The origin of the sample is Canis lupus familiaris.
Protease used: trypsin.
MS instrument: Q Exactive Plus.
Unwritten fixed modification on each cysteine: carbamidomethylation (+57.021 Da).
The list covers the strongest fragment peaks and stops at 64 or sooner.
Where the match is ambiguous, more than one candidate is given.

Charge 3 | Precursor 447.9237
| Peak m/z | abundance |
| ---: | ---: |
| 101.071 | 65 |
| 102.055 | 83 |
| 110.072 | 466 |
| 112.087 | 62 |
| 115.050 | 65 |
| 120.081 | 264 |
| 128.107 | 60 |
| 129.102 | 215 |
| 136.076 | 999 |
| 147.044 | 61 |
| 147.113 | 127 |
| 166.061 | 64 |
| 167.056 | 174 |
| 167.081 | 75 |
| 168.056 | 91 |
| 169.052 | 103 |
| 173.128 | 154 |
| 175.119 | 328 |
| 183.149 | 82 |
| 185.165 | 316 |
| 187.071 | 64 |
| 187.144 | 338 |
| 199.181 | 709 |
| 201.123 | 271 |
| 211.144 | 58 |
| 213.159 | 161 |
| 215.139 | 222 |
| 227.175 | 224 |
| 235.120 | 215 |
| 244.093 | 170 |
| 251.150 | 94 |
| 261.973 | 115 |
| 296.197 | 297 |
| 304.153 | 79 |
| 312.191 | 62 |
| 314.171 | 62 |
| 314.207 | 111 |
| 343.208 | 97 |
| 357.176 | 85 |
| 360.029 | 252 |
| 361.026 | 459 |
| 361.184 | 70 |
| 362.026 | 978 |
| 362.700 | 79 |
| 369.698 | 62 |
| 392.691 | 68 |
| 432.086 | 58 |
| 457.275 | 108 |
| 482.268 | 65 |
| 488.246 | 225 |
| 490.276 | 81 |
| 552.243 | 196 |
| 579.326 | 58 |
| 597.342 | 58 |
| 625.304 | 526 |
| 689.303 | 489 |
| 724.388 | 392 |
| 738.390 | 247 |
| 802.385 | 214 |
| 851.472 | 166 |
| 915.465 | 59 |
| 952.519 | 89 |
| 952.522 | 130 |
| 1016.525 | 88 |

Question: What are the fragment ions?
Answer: y1+ +R 175.119; y4+ +TM[Oxidation]E 552.243; y5+ +H 689.303; y6+ +L 802.385; y7+ +L 915.465; y8+ +T 1016.525; b2+ +IL 227.175; y4-CH4SO+ 488.246; y5-CH4SO+ 625.304; y6-CH4SO+ 738.390; y6-H2O++ 392.691; y7-CH4SO+ 851.472; y8-CH4SO+ 952.522; a2+ 199.181; int LVT-H2O 296.197; int LVT 314.207; immonium E 102.055; immonium H 110.072; immonium R-NH3 112.087

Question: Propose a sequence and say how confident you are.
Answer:
* ILVTLLHTM[Oxidation]ER (confidence 0.99)